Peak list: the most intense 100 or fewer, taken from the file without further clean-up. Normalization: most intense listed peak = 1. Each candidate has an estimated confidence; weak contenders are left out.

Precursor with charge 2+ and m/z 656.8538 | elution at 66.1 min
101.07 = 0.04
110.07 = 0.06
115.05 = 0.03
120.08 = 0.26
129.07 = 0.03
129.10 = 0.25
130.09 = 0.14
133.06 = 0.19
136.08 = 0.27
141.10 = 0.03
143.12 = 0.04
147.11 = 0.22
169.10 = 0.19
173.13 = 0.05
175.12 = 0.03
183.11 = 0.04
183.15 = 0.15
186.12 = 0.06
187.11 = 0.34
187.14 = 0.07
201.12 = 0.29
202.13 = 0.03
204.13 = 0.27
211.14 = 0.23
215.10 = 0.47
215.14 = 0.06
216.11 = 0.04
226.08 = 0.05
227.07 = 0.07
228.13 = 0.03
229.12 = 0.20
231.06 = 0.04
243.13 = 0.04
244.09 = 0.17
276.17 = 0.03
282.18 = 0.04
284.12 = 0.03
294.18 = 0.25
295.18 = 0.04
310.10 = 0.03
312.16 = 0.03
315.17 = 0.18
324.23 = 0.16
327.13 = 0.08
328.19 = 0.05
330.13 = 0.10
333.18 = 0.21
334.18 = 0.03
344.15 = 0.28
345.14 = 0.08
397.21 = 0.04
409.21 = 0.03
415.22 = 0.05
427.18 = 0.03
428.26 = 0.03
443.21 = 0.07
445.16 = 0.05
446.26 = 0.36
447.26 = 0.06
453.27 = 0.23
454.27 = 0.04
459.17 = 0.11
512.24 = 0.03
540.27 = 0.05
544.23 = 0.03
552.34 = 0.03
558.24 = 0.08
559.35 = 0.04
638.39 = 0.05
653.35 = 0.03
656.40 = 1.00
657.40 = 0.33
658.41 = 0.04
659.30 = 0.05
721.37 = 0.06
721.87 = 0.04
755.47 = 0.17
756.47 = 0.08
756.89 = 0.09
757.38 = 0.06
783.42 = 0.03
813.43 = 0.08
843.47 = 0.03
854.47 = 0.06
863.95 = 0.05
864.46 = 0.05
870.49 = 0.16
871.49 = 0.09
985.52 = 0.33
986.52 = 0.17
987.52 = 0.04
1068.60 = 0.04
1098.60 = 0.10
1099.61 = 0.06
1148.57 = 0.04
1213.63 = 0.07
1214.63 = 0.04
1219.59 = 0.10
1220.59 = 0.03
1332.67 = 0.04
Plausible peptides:
  VDIDDVPILEGK (0.99)
PTMs: none; Theoretical neutral mass: 1311.6922 Da; Precursor error: +0.6 ppm; Intensity explained: 48%; Bonds covered: 10 of 11; Measured neutral mass: 1311.693 Da
Fragment assignments:
215.10	b2
446.26	y4
187.11	a2
985.52	y9
344.15	internal DID
204.13	y2
129.10	y1-H2O
453.27	internal PILE
147.11	y1
333.18	y3
315.17	y3-H2O
986.52	y9 isotope
755.47	y7
870.49	y8
324.23	internal PIL
130.09	y1-NH3
459.17	internal DIDD
330.13	internal DDV
1098.60	y10
871.49	y8 isotope
558.24	b5
756.47	y7 isotope
443.21	b4
1213.63	y11
1099.61	y10 isotope
447.26	y4 isotope
186.12	y2-H2O
328.19	b3
638.39	y6-H2O
415.22	a4
559.35	y5
454.27	internal PILE isotope
216.11	b2 isotope
987.52	y9 2nd isotope
1214.63	y11 isotope
427.18	internal DDVP
334.18	y3 isotope
312.16	internal DVP

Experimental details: The origin of the sample is Drosophila melanogaster. Digestion enzyme: trypsin. Instrument: Q Exactive (fragmentation by HCD).